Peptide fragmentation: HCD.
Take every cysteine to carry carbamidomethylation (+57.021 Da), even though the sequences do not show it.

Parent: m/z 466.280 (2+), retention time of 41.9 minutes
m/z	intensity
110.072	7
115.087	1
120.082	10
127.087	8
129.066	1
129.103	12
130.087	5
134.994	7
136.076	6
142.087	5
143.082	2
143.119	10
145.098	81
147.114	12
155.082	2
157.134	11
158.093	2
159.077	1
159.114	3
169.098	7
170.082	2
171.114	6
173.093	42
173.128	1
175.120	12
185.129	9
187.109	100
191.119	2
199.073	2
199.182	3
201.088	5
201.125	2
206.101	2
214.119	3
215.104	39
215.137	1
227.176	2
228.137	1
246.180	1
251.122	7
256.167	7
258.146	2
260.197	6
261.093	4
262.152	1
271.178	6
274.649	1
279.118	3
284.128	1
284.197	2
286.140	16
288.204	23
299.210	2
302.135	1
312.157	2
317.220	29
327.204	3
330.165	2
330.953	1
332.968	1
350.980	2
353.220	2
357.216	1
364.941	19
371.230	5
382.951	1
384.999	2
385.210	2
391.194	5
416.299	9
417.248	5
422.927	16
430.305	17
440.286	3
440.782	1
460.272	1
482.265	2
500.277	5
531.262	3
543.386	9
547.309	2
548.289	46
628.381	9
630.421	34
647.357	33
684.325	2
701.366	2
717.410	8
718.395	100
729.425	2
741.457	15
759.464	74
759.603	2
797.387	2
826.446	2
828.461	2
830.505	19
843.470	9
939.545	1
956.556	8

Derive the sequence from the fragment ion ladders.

The precursor at m/z 466.280, charge 2+, has a neutral mass of 930.545 Da.

y ladder as read from the C-terminus, with water plus a proton (19.018) as the base:
y1 147.114: +128.096 = K
y2 260.197: +113.083 = L/I
y3 317.220: +57.023 = G
y4 430.305: +113.085 = L/I
y5 543.386: +113.081 = L/I
y6 630.421: +87.035 = S
y7 759.464: +129.043 = E
y8 830.505: +71.041 = A
Between the last y ion and the whole peptide (MH+): 101.05 = T

b ions in order from the N-terminus, measured from a proton (1.007):
b2 173.093: +172.086 = possibly A + T
b3 302.135: +129.042 = E

The matched sequence, TAESLIGLK, has a theoretical mass of 930.539 Da. The ladders do not distinguish L from I.

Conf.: firm
Assignments: {"145.098": "a2", "759.464": "y7", "173.093": "b2", "630.421": "y6", "317.220": "y3", "830.505": "y8", "430.305": "y4", "741.457": "y7-H2O", "129.103": "y1-H2O", "147.114": "y1", "543.386": "y5", "260.197": "y2", "130.087": "y1-NH3", "371.230": "y7-H2O^2", "299.210": "y3-H2O", "155.082": "b2-H2O", "312.157": "int ESL-H2O", "330.165": "int ESL", "284.197": "int LIG", "284.128": "b3-H2O", "302.135": "b3"}